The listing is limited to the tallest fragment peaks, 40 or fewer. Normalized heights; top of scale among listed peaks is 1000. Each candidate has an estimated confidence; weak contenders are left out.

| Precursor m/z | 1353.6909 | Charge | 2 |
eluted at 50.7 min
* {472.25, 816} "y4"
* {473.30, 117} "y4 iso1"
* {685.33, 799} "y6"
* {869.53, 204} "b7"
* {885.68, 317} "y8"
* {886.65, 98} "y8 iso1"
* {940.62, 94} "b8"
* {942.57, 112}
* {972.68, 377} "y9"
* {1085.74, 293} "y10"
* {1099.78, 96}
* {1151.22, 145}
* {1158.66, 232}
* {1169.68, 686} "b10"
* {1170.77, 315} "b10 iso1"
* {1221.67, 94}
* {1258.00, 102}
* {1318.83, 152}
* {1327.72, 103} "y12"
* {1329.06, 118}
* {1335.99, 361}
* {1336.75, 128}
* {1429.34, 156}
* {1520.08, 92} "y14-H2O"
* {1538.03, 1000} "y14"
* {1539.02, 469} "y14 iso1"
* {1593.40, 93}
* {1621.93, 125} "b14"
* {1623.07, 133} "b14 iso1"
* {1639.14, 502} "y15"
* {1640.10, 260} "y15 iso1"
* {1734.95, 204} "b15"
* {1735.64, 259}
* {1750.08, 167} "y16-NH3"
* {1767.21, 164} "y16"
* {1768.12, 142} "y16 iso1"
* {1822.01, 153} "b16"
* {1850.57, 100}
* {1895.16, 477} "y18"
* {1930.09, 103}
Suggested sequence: (cam)-VTVEYYGAQTPLNQLSSINVPEAR (0.30); alternatively VTVE(cam)YYGAQTPLNQLSSINVPEAR (0.05)
These differ only in where the modification sits.
Observed mass: 2705.367 Da

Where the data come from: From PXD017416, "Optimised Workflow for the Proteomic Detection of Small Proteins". The sample was sourced from Bacillus subtilis subsp. subtilis str. 168. Experimental condition: strain: 168 trp+; material: cells (intracellular proteins); extract: Lys-C digest; method: LTQ Orbitrap Elite, CID. Fragment ions were generated by CID. Low-resolution MS/MS; allow 0.5 m/z on fragment masses.